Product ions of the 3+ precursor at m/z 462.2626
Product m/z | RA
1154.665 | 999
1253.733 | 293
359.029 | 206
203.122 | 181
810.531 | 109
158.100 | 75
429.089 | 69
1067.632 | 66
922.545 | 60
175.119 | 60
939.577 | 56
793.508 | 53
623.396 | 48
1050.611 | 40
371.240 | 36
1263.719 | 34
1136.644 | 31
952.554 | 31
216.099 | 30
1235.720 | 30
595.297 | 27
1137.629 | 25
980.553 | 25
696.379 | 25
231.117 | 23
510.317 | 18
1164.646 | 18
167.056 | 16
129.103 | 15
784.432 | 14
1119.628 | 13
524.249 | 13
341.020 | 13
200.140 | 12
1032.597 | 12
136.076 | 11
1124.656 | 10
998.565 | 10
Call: MVSQEGILRPVR - firm, 99%
Mods: none
Monoisotopic mass: 1383.7657 Da
Matched intensity: 76%
Bonds covered: 7 of 11
Precursor neutral mass: 1383.766 Da
Order not fixed by the main ion series: G6-R9, P10-V11
What each peak is: 175.119 y1, 203.122 a2, 216.099 internal SQ, 231.117 b2, 371.240 y3, 510.317 y4-NH3, 623.396 y5-NH3, 793.508 y7-NH3, 810.531 y7, 922.545 y8-NH3, 939.577 y8, 1050.611 y9-NH3, 1067.632 y9, 1137.629 y10-NH3, 1154.665 y10, 1235.720 y11-H2O, 1253.733 y11

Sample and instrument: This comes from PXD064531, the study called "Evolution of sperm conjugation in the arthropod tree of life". Experimental condition: organism: Cuerna striata; material: spermatostyles (pooled from several males); extract: SDS-PAGE gel slice, in-gel tryptic digest; fraction: gel slice 4. Proteins were proteolysed with trypsin. Data were collected on Orbitrap Fusion Lumos.